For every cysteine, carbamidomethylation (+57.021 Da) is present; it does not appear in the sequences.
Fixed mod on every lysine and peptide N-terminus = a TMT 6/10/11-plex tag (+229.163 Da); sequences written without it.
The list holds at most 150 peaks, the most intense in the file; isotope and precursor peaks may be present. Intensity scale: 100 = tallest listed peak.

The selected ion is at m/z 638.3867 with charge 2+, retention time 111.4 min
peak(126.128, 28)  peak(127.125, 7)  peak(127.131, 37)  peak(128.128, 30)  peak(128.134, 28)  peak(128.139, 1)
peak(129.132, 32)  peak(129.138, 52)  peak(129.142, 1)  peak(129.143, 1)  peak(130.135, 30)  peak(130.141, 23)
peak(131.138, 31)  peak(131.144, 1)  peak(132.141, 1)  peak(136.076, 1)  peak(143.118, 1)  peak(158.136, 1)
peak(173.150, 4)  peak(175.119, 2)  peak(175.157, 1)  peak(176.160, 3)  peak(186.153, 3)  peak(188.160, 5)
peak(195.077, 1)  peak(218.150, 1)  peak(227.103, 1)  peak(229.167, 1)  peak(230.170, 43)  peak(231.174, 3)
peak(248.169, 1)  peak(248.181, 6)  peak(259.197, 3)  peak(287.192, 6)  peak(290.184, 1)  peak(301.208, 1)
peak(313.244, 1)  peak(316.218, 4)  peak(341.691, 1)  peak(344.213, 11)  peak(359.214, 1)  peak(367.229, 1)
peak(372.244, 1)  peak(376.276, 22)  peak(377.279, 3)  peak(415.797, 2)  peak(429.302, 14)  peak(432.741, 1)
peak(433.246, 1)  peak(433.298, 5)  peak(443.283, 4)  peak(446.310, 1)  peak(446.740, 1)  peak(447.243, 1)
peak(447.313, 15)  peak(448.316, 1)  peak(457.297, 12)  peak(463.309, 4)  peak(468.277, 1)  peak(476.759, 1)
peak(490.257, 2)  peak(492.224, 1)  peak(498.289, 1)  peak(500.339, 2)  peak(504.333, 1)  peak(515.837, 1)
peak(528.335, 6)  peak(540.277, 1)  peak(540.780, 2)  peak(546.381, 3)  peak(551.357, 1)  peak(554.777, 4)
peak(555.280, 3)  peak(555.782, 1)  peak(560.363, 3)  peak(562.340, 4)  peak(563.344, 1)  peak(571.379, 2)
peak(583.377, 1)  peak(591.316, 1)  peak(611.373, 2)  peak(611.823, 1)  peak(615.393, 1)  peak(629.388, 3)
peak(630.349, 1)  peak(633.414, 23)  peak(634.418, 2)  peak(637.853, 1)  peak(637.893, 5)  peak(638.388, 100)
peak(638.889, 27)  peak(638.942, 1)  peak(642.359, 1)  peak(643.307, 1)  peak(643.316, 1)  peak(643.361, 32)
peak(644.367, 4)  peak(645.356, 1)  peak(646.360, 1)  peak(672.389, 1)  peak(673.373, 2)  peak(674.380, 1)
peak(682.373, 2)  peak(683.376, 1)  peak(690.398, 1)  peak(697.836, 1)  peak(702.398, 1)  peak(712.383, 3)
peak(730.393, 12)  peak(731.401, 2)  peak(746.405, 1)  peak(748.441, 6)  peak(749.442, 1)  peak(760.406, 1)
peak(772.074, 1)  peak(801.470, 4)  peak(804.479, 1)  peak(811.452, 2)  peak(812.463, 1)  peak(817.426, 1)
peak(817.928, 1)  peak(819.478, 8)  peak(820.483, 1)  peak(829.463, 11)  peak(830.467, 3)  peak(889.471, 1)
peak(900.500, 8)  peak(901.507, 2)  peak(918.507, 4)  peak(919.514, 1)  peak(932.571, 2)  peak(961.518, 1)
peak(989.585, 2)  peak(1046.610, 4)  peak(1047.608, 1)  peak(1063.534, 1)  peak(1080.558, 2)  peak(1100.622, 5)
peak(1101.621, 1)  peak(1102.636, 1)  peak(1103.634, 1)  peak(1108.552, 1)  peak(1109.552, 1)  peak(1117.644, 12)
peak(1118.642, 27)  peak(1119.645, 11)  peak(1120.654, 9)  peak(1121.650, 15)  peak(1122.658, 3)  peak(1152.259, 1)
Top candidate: GGIADSVAK (0.99)
Chemical formula: C50[13C]8H100N12[15N]2O17
Theoretical neutral mass: 1274.7600 Da
Bond coverage: 8 of 8
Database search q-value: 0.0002
Observed mass: 1274.759 Da
Fragment ions:
m/z 376.276: y_1
m/z 447.313: y_2
m/z 546.381: y_3
m/z 633.414: y_4
m/z 748.441: y_5
m/z 819.478: y_6
m/z 932.571: y_7
m/z 989.585: y_8
m/z 287.192: b_1
m/z 344.213: b_2
m/z 457.297: b_3
m/z 528.335: b_4
m/z 643.361: b_5
m/z 730.393: b_6
m/z 829.463: b_7
m/z 900.500: b_8
m/z 801.470: y_6-H2O
m/z 712.383: b_6-H2O
m/z 811.452: b_7-H2O
m/z 259.197: a_1
m/z 316.218: a_2
m/z 429.302: a_3
m/z 500.339: a_4
m/z 702.398: a_6
m/z 629.388: p-H2O++
m/z 638.388: p++
m/z 230.170: intact tag
m/z 126.128: reporter
m/z 127.125: reporter
m/z 127.131: reporter
m/z 128.128: reporter
m/z 128.134: reporter
m/z 128.139: reporter
m/z 129.132: reporter
m/z 129.138: reporter
m/z 129.142: reporter
m/z 129.143: reporter
m/z 130.135: reporter
m/z 130.141: reporter
m/z 131.138: reporter
m/z 131.144: reporter
m/z 132.141: reporter isotope
m/z 231.174: intact tag isotope
m/z 377.279: y_1 isotope
m/z 448.316: y_2 isotope
m/z 634.418: y_4 isotope
m/z 638.889: p++ isotope
m/z 644.367: b_5 isotope
m/z 731.401: b_6 isotope
m/z 749.442: y_5 isotope
m/z 812.463: b_7-H2O isotope
m/z 820.483: y_6 isotope
m/z 830.467: b_7 isotope
m/z 901.507: b_8 isotope

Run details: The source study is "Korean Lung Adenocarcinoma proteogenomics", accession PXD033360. Source organism: Homo sapiens. Sample details: material: lung tissue; clinical group: never-smoker lung adenocarcinoma without EGFR or ALK alteration; extract: tryptic peptides, high-pH reversed-phase fraction, global proteome; fraction: 19. Digestion was done with trypsin. Precursors were fragmented using HCD; instrument: Q Exactive.